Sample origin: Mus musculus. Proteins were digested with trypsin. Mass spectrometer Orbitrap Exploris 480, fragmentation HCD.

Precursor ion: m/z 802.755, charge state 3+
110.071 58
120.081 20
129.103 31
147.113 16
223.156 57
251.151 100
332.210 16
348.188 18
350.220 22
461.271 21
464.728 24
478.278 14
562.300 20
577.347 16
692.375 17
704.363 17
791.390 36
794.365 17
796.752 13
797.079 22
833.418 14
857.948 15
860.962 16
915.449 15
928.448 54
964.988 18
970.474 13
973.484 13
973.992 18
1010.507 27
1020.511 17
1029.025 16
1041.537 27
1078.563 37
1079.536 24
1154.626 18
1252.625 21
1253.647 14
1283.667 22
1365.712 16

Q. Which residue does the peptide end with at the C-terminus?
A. Lysine (K).

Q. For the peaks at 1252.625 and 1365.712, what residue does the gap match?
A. Peak-to-peak difference 113.087; matches leucine or isoleucine (L/I), residue mass 113.084.

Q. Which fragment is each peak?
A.
y(1) +K 147.11
y(3) +SN 348.19
y(4) +L 461.27
y(6) +QD 704.36
y(7) +S 791.39
y(8) +H 928.45
y(8)^2+ 464.73
y(9) +I 1041.54
y(10) +I 1154.63
y(11) +E 1283.67
y(15)^2+ 857.95
y(16)^2+ +D 915.45
y(17)^2+ +V 964.99
y(18)^2+ +Q 1029.03
y(19)^2+ +V 1078.56
b(2) +HL 251.15
b(3) +V 350.22
b(4) +Q 478.28
b(5) +V 577.35
b(6) +D 692.38
b(9) +FGN 1010.51
b(10)^2+ +I 562.30
b(11) +E 1252.63
b(12) +I 1365.71
b(17)^2+ 973.48
y(1)-H2O 129.10
y(18)-NH3^2+ 1020.51
b(3)-H2O 332.21
a(2) 223.16
parent-H2O^3+ 796.75
parent-NH3^3+ 797.08
imm(H) 110.07
imm(F) 120.08
b(17)^2+ M+1 973.99

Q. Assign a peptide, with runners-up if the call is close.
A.
#1 HLVQVDFGNIEIIHSQDLSNK [firm]